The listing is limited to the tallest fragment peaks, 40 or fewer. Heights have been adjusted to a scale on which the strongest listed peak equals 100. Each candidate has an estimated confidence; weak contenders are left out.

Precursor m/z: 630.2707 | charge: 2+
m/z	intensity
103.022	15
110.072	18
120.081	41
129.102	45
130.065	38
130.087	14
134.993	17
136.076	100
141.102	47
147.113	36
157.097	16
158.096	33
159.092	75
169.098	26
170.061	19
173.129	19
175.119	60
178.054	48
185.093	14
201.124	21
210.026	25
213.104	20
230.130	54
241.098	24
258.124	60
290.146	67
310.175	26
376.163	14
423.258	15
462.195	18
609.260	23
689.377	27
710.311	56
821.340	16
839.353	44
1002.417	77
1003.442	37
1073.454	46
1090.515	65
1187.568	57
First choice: WAYETFGDDR
Confidence: 99%
Molecular formula: C57H74N14O19 | Precursor error: +1.1 ppm | Matched intensity: 50% | Cleavages seen: 8 of 9 | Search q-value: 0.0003 | Protein: Acetyl-CoA carboxylase (ACC1, Q00955) | Residues: 81-90 | Precursor neutral mass: 1258.527 Da | Residues the ladder does not order: G7-D8
Assigned peaks:
m/z 175.119: y1
m/z 290.146: y2
m/z 462.195: y4
m/z 609.260: y5
m/z 710.311: y6
m/z 839.353: y7
m/z 1002.417: y8
m/z 1073.454: y9
m/z 258.124: b2
m/z 821.340: y7-H2O
m/z 230.130: a2
m/z 120.081: F immonium
m/z 136.076: Y immonium
m/z 159.092: W immonium

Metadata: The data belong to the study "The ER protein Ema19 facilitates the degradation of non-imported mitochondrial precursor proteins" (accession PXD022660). The study covers Chlamydomonas reinhardtii and Saccharomyces cerevisiae. The study asks how the ER membrane protein Ema19 affects the fate of mitochondrial precursor proteins that fail to be imported in yeast. Recorded for this sample: material: cell lysate; medium: full medium with 2% glucose; extract: GFP-Trap co-immunoprecipitation, on-bead tryptic digest. Proteins were proteolysed with trypsin. For these measurements the instrument was Q Exactive HF. Fragment m/z values are singly charged equivalents where a charge could be assigned, and as recorded otherwise.